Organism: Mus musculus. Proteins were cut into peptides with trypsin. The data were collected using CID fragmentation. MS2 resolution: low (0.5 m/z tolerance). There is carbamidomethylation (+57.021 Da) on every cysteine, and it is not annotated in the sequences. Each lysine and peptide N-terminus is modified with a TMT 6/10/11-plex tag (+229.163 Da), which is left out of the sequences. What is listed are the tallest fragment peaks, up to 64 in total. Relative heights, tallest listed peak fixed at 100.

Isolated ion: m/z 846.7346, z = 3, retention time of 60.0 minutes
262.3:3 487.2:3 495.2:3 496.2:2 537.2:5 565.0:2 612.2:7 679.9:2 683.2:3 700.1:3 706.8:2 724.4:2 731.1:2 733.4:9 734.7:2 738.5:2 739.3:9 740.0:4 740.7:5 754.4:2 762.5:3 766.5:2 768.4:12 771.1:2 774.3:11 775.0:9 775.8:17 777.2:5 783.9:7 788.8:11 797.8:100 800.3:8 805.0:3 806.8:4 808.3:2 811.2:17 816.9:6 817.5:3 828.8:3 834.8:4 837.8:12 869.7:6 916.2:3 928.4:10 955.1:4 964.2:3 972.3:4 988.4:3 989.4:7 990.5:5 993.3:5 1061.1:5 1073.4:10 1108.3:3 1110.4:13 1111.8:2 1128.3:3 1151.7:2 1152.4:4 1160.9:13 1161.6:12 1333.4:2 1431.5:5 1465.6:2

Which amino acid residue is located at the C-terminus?
It is alanine (A).

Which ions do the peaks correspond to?
- y(7), 683.2
- y(14)(2+), 733.4
- y(8), 754.4
- y(15)-H2O(2+), 775.0
- y(15)(2+), 783.9
- b(6), 800.3
- b(14)(2+), 828.8
- y(17)(2+), 869.7
- b(16)(2+), 928.4
- b(8), 972.3
- b(19)(2+), 1061.1
- b(9), 1073.4
- b(20)(2+) or y(22)-H2O(2+), 1110.4
- b(21)(2+), 1160.9
- y(14), 1465.6

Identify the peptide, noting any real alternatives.
AEEAGIGDTPNQEDQAAGHVTQA
ID confidence: confident

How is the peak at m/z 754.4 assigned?
The peak at m/z 754.4 comes from y(8), that is, the last 8 residues (AAGHVTQA), charge 1+.